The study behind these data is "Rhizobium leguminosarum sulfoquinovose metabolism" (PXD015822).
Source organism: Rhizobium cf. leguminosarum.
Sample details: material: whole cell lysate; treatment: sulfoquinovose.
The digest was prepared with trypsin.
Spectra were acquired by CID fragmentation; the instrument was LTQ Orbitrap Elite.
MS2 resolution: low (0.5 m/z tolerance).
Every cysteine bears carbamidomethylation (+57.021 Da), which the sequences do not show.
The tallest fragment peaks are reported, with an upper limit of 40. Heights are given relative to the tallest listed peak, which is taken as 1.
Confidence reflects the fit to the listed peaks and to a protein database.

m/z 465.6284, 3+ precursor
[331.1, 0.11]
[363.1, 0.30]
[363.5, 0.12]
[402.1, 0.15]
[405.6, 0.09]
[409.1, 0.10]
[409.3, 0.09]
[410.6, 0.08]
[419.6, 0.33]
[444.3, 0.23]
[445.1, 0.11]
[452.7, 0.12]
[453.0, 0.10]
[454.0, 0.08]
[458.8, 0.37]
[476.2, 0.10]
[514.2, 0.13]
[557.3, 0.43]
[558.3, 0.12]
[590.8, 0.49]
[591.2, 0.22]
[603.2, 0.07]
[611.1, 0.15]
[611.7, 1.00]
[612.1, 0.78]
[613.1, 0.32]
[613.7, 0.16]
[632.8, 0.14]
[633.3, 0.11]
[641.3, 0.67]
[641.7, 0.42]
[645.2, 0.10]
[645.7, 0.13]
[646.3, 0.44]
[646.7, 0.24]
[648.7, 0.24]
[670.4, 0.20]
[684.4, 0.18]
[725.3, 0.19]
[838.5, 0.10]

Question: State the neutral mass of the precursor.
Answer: 1393.863 Da, which is the difference m/z − 1.00728 multiplied by 3.

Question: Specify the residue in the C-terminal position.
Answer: That is lysine (K).

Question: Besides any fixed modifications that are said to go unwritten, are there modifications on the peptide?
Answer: No, nothing to report.

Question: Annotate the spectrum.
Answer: 331.1 -> y3, 444.3 -> y4, 557.3 -> y5, 670.4 -> y6, 590.8 -> y10^2+, 641.3 -> y11^2+, 725.3 -> b6, 363.1 -> b6^2+, 838.5 -> b7, 419.6 -> b7^2+, 476.2 -> b8^2+, 558.3 -> y5 isotope

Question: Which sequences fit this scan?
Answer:
- ITRPEQIIIALK (prob. 99%)

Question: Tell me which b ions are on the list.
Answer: b6, b7 and b8.